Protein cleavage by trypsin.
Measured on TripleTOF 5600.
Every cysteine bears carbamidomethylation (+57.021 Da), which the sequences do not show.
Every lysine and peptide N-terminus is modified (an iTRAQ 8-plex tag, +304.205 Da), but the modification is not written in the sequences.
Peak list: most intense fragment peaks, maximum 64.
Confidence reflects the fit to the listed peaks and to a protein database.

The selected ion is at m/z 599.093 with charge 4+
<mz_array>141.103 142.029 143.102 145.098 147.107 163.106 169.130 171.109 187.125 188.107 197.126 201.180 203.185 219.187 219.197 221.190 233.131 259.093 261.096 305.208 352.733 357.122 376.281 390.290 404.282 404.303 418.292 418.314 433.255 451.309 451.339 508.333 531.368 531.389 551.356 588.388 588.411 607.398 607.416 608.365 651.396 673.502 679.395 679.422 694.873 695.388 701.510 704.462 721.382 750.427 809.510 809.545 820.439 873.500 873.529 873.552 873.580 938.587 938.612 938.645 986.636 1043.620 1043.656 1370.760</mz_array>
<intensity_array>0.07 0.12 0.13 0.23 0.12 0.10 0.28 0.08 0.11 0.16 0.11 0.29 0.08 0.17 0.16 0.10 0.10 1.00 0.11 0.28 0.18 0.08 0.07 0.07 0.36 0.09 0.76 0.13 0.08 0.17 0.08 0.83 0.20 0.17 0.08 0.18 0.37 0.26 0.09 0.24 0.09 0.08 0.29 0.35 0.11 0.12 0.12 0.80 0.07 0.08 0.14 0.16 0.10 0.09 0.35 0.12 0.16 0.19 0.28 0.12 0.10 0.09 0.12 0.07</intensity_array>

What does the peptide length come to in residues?
The peptide is 18 residues long.

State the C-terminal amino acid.
It is lysine (K).

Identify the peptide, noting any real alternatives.
1. ILGLGDLGCQGMGIPVGK 99%

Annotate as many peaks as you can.
352.73 -> y4 2+; 418.29 -> b1; 508.33 -> y2; 531.39 -> b2; 588.41 -> b3; 607.42 -> y3; 704.46 -> y4; 873.53 -> b6; 986.64 -> b7; 1043.66 -> b8; 1370.76 -> b11-H2O

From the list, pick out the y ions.
y2, y3 and y4.

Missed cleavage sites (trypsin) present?
No missed cleavages.

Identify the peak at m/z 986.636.
At m/z 986.636 the ion is b7, which denotes the first 7 residues (ILGLGDL), charge 1+.

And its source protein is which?
Malic enzyme (Ahy_A07g033263, A0A445C8P8), residues 214 to 231 (shared; other genes: 6).